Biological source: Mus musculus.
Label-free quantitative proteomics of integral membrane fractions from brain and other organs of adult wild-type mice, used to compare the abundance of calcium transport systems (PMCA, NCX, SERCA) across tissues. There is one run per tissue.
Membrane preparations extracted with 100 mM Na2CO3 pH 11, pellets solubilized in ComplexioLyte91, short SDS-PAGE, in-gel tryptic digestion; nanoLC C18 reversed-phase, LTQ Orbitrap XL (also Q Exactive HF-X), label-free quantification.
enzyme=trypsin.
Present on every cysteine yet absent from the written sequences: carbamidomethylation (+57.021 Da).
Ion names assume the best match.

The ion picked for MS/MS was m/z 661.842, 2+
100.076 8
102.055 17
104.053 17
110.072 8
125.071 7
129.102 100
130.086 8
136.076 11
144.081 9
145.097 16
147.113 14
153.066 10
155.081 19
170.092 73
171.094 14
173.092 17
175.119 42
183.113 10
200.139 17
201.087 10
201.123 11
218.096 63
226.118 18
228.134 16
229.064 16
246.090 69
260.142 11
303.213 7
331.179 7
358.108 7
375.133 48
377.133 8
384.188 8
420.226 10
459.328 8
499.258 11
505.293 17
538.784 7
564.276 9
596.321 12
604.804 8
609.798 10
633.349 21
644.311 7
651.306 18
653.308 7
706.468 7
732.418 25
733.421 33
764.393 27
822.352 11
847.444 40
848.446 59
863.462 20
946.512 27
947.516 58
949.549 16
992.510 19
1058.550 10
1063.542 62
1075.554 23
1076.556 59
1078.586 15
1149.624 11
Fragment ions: 102.055 = Imm-E, 104.053 = Imm-M, 136.076 = Imm-Y, 175.119 = y1, 260.142 = b2, 331.179 = b3, 384.188 = y3-NH3, 564.276 = y4, 596.321 = y10^2+, 651.306 = y5, 764.393 = y6, 863.462 = y7, 992.510 = y8, 1063.542 = y9
Hits: {"MKAEVLSYPER": 0.99}
Mods: none
Formula: C58H95N15O18S
Calculated monoisotopic mass: 1321.6700 Da
Explained intensity: 20%
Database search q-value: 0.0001
Neutral mass: 1321.669 Da
Order not fixed by the main ion series: Y8-E10
Probable co-eluting peptide: NMEVDVQAMKR (2+, m/z 660.82): 246.090 = b2, 303.213 = y2, 375.133 = b3, 505.293 = y4, 633.349 = y5, 732.418 = y6, 847.444 = y7, 946.512 = y8, 1075.554 = y9